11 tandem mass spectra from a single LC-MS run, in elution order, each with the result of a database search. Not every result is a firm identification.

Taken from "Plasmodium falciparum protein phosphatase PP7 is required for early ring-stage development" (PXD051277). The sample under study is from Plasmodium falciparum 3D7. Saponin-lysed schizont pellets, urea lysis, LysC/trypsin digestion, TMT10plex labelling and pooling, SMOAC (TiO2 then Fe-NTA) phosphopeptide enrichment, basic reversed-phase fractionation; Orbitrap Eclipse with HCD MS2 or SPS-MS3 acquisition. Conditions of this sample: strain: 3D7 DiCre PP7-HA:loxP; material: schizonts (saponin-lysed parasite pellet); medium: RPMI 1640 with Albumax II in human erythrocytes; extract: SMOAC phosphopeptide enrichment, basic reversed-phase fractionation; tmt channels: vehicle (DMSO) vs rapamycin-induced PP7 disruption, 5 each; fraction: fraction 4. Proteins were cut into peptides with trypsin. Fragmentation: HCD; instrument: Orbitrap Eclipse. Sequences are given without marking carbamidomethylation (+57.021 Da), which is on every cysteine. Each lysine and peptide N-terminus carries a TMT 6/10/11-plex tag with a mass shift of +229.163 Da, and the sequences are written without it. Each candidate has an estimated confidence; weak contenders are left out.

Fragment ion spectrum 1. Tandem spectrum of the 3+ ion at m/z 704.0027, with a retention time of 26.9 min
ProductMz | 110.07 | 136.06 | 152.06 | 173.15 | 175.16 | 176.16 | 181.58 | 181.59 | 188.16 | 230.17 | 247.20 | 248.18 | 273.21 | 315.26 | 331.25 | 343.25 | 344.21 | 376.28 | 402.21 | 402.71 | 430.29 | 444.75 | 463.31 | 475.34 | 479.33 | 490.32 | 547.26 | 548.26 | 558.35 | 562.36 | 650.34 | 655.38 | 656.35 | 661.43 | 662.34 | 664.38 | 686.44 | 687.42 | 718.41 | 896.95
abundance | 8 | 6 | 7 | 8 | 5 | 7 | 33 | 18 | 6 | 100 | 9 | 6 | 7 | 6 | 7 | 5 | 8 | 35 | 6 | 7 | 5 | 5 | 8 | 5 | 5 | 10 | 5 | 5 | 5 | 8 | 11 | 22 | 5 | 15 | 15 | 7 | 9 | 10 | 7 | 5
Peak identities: whole tag 230.17; y1 376.28; y2 490.32; b5-98^2 M+1 402.71; y4 718.41; b5-98^2 402.21; y7^2 548.26
Suggested sequence: CTRSS[+79.9663]IEM[+15.9949]TNNNK selected as M+1 (30%); CTRS[+79.9663]SIEM[+15.9949]TNNNK selected as M+1 (20%); CT[+79.9663]RSSIEM[+15.9949]TNNNK selected as M+1 (15%)
The fragments leave the site open.

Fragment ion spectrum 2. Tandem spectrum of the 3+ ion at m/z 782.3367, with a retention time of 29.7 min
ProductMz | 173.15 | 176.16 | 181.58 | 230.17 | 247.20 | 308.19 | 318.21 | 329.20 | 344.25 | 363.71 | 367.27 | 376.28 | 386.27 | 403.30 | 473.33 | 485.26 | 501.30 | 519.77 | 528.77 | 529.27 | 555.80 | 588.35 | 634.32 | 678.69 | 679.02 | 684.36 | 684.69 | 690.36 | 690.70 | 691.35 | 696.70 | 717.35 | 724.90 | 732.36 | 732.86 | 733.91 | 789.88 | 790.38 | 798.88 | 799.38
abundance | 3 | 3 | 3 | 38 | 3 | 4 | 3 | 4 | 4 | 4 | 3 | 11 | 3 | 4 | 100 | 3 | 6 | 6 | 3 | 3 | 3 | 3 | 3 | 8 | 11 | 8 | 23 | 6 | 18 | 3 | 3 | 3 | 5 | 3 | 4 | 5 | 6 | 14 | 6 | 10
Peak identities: y2 473.33; whole tag 230.17; y1 376.28; b2 501.30; b4-98^2 363.71; b3^2 329.20; b1 386.27; y3 588.35; b6-98^2 485.26
Suggested sequence: RDRS[+79.9663]ENS[+79.9663]VENT[+79.9663]DPK (95%)
Formula: C80[13C]8H150N25[15N]2O41P3 | Protein's organism: Plasmodium falciparum

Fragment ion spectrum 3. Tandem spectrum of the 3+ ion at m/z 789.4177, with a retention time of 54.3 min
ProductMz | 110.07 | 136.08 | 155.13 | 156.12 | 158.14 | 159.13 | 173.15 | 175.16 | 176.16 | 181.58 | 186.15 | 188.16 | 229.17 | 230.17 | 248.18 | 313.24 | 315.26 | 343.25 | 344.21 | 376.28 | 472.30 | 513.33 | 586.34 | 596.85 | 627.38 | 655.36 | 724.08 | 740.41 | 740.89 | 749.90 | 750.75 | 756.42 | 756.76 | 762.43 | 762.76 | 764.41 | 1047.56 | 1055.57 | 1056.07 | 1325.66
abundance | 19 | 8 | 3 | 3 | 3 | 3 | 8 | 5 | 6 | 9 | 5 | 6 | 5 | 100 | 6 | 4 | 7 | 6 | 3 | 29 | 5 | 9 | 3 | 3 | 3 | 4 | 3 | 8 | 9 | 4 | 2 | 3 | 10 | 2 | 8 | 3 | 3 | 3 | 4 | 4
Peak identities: whole tag 230.17; y1 376.28; imm H 110.07; parent-98^3 M+1 756.76; y2 513.33; a1 315.26; b1 343.25; b2 472.30; b4-98 655.36; y3 627.38; parent-98^3 756.42; b9-98^2 764.41; b3 586.34
Suggested sequence: IENS[+79.9663]QKEEELNHK selected as M+1 (99%)
Formula: C90[13C]12H169N23[15N]3O35P | Protein's organism: Plasmodium falciparum

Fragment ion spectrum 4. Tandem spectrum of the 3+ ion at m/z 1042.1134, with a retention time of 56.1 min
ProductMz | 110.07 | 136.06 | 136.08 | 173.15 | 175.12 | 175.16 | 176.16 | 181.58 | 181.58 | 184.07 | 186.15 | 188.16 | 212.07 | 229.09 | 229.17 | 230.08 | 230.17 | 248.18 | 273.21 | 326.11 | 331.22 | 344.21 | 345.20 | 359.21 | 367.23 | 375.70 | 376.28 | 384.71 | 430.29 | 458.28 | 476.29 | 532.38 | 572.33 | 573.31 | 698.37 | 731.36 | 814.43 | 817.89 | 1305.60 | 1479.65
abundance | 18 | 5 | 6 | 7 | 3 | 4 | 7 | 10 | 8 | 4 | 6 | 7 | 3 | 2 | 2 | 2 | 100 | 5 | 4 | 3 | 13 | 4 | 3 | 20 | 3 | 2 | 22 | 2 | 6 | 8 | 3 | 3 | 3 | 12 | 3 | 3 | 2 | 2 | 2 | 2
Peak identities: whole tag 230.17; y1 376.28; b1 359.21; y3^2 331.22; b2 458.28; a2 430.29; b5-98 698.37; y10^2 731.36; y2 532.38; b3 572.33
Suggested sequence: EVNGS[+79.9663]PS[+79.9663]DSLN[+0.9840]GDAENENENERK selected as M+1 (60%)

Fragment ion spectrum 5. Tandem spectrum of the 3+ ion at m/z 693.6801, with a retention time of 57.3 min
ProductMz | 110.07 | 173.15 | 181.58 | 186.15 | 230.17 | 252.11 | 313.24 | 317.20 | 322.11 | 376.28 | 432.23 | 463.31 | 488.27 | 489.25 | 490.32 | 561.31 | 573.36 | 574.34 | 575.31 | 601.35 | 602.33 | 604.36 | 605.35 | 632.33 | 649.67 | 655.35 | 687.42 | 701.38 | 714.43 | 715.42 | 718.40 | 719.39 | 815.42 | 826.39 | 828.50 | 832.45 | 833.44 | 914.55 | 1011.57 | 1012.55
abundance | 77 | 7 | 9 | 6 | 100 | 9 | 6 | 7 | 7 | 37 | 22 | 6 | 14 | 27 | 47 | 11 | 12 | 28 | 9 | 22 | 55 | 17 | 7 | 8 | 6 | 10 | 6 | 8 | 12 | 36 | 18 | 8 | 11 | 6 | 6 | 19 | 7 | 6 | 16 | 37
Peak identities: whole tag 230.17; imm H 110.07; b4 602.33; y2 490.32; y1 376.28; b8-98 1012.55; b5 715.42; a4 574.34; b3 489.25; b2 432.23; y5 832.45; y4 718.40; y3 604.36; y5-17 815.42; b9-98^2 575.31; int. HN 252.11; b10-98^2 632.33; y4-17 701.38; b1 317.20; b6 828.50; a5 687.42
Suggested sequence: SN[+0.9840]GILLS[+79.9663]DHNNNNK (90%)
Formula: C78[13C]8H142N23[15N]2O32P | Protein's organism: Plasmodium falciparum

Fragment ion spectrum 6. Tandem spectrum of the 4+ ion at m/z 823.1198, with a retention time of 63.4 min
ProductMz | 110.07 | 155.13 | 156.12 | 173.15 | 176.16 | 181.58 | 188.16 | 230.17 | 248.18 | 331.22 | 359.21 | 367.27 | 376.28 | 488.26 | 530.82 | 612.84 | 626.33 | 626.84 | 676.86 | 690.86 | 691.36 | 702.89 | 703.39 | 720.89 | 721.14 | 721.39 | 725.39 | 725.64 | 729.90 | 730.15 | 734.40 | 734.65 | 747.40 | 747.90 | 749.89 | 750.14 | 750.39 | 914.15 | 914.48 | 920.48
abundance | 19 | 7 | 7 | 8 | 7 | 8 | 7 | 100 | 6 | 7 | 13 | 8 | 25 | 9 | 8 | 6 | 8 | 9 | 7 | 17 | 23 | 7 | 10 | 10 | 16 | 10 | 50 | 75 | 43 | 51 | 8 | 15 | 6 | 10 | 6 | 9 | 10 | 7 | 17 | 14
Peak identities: whole tag 230.17; y1 376.28; b7^2 M+1 691.36; imm H 110.07; b7^2 690.86; b1 359.21; b8^2 M+1 747.90; b6^2 M+1 626.84; b2 488.26; b6^2 626.33; y5-98^2 530.82; y2^2 367.27; a1 331.22; b8^2 747.40
Suggested sequence: EEYKNEEIS[+79.9663]S[+79.9663]S[+79.9663]HES[+79.9663]EKK (90%)
Formula: C117[13C]16H217N27[15N]4O56P4 | Protein's organism: Plasmodium falciparum

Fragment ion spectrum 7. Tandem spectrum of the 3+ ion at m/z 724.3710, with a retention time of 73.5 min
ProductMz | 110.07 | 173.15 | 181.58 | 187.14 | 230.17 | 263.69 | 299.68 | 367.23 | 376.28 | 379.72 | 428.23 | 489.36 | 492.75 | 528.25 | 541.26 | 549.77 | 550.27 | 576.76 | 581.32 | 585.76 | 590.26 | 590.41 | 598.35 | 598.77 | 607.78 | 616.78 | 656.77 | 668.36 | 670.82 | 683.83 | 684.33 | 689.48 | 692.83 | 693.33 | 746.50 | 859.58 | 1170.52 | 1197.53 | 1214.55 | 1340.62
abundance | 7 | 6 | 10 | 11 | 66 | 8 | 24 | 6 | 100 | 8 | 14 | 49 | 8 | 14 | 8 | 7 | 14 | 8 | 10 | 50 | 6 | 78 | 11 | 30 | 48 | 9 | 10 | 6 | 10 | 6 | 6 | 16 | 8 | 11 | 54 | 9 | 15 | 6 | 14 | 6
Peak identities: y1 376.28; y3 590.41; whole tag 230.17; y5 746.50; y2 489.36; b9-98^2 607.78; b3^2 299.68; y4 689.48; b6-98^2 428.23; b9-98 1214.55; b8-98^2 550.27; b11-98^2 M+1 693.33; b3 598.35; b3-17 581.32; b9^2 656.77; y6 859.58; b7-98^2 492.75; b11-98^2 692.83; b4-17 668.36
Suggested sequence: PRDSTS[+79.9663]EDDIGVTIK (65%); PRDST[+79.9663]SEDDIGVTIK (25%); PRDS[+79.9663]TSEDDIGVTIK (5%)
The fragments leave the site open.
Protein's organism: Plasmodium falciparum

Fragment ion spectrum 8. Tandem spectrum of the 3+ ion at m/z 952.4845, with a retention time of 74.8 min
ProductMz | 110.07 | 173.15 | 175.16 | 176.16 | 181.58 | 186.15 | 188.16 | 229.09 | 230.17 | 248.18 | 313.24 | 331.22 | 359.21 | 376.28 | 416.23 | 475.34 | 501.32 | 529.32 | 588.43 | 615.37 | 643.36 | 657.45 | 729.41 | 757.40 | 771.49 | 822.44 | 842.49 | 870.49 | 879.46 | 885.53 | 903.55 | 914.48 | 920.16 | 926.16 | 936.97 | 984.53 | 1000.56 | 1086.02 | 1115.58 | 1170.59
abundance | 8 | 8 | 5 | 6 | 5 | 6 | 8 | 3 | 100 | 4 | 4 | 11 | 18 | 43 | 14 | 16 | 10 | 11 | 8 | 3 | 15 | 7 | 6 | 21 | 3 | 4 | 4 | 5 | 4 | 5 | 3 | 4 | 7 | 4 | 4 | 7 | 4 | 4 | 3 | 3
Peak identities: whole tag 230.17; y1 376.28; b5 757.40; b1 359.21; y2 475.34; b4 643.36; b2 416.23; a1 331.22; b3 529.32; a3 501.32; y3 588.43; y4-98 657.45; b7 984.53; a5 729.41; b6 870.49; y6-98 885.53; b13^2 936.97; b12^2 879.46; y7-98 1000.56; a6 842.49; y8-98 1115.58; a4 615.37; b9 1170.59; y5-98 771.49; int. NN 229.09
Suggested sequence: EGLNNINGEKN[+0.9840]DDNNS[+79.9663]IVK (85%)
Formula: C108[13C]12H199N29[15N]3O45P | Protein's organism: Plasmodium falciparum

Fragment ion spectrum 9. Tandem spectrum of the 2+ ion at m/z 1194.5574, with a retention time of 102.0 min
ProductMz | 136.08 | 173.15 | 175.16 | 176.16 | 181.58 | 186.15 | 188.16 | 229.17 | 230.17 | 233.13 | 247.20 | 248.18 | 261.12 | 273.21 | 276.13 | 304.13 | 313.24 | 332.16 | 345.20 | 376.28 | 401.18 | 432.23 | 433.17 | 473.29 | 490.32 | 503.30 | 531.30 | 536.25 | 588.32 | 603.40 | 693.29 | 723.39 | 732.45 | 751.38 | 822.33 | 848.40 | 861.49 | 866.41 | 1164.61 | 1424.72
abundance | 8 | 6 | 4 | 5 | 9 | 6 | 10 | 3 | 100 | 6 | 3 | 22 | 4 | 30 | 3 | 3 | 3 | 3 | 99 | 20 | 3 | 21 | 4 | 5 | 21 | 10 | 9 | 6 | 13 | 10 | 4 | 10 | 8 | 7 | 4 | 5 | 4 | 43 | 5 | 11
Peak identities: whole tag 230.17; b1 345.20; y2 490.32; y1 376.28; y10-18 1424.72; y3 603.40; imm Y 136.08; y4 732.45; y8-18 1164.61; b6-98 848.40; y2-17 473.29; y5 861.49; int. GYDP 433.17; int. PYA 332.16
Suggested sequence: N[+0.9840]S[+79.9663]VGYDPYASYEEINK (70%); NSVGYDPYAS[+79.9663]YEEINK selected as M+1 (10%)

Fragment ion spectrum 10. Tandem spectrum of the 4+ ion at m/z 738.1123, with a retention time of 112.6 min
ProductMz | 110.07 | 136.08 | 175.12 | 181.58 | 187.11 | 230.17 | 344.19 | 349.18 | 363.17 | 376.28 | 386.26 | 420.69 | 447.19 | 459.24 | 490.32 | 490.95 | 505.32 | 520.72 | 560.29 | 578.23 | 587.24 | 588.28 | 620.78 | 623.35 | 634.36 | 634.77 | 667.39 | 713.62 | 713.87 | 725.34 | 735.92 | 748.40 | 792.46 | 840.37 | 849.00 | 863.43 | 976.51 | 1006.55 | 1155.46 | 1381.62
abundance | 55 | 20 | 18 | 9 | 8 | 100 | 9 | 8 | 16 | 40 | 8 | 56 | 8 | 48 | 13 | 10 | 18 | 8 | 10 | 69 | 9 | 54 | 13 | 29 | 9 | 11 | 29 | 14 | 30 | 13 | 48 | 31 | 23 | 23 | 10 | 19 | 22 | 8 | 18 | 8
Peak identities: whole tag 230.17; b8-98^2 578.23; b5^2 420.69; imm H 110.07; b3 588.28; b2 459.24; y8^2 735.92; y1 376.28; y4 748.40; parent-98^4 M+1 713.87; y7^2 667.39; y9^2 792.46; b5 840.37; y6 976.51; y5 863.43; y2 505.32; b8-98 1155.46; b4^2 363.17; parent-98^4 713.62; b4 725.34; b9-98^2 634.77; a3 560.29; y8^3 490.95; y10^2 849.00; y3 634.36; y13-98^2 1006.55; b7-98^2 520.72; b10-98 1381.62
Suggested sequence: NDEHDMS[+79.9663]DILHKIN[+0.9840]NEEK (85%)
Formula: C113[13C]12H201N29[15N]3O45PS | Protein's organism: Plasmodium falciparum

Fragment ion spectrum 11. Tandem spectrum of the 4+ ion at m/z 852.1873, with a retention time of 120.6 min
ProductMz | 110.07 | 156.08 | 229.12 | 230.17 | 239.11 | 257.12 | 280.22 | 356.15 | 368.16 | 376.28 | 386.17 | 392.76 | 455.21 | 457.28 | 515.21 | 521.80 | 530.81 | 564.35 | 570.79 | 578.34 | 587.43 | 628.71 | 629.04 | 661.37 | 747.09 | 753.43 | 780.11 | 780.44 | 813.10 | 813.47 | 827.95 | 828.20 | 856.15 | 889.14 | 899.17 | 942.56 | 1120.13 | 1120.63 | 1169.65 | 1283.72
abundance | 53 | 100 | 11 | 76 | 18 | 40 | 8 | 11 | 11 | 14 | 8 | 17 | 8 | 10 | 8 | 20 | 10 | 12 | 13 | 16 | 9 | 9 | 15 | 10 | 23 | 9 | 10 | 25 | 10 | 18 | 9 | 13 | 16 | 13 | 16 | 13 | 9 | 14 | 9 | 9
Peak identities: y1 156.08; whole tag 230.17; imm H 110.07; y2 257.12; b5-98^2 521.80; y2-18 239.11; b3-98^2 392.76; b6-98^2 578.34; b13-98^2 M+1 1120.63; b10-98^2 942.56; b5^2 570.79; int. EV 229.12; y3-18 368.16; int. PEE 356.15; b4-98^2 457.28; b10^3 661.37; b16-98^2 1283.72; b13-98^2 1120.13; b1 587.43; int. PEEV 455.21; y4 515.21; y3 386.17
Suggested sequence: KQS[+79.9663]EEIIEEKPEEVVEQVEETH (90%)
Formula: C136[13C]12H241N31[15N]3O54P | Protein's organism: Plasmodium falciparum | Peptide ends: one end was not made by the enzyme